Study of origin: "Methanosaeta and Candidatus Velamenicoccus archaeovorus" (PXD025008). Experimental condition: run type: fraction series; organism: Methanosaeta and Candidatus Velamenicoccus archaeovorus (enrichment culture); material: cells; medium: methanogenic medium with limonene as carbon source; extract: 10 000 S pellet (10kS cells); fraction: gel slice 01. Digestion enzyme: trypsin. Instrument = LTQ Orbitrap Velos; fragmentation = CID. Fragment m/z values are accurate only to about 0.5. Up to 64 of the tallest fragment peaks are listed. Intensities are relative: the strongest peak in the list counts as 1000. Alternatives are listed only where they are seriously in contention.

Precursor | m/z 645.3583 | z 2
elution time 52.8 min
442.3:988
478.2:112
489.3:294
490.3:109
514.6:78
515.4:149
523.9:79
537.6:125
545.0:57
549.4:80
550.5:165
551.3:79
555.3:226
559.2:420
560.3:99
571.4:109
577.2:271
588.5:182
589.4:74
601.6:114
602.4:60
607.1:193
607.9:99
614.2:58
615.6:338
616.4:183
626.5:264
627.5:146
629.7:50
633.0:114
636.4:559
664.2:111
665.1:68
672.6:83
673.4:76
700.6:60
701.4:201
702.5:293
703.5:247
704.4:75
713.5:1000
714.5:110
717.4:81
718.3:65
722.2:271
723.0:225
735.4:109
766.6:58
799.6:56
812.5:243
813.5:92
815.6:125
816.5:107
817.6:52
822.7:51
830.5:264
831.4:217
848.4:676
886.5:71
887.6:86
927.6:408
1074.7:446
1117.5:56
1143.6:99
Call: NTFDVSAIPVVK (confidence 0.99)
Modifications: none; Chemical formula: C59H96N14O18; Calculated mass: 1288.7027 Da; Precursor error: -0.5 ppm; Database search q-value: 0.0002; Measured neutral mass: 1288.702 Da; Stretches of unproven order: P9-V11
Fragment matches:
- 442.3: y4
- 478.2: b4
- 549.4: a5
- 555.3: y5
- 559.2: b5-H2O
- 577.2: b5
- 588.5: y11(2+)
- 626.5: y6
- 636.4: p-H2O(2+)
- 664.2: b6
- 713.5: y7
- 714.5: y7 M+1
- 717.4: b7-H2O
- 735.4: b7
- 812.5: y8
- 813.5: y8 M+1
- 830.5: b8-H2O
- 848.4: b8
- 927.6: y9
- 1074.7: y10
- 1143.6: b11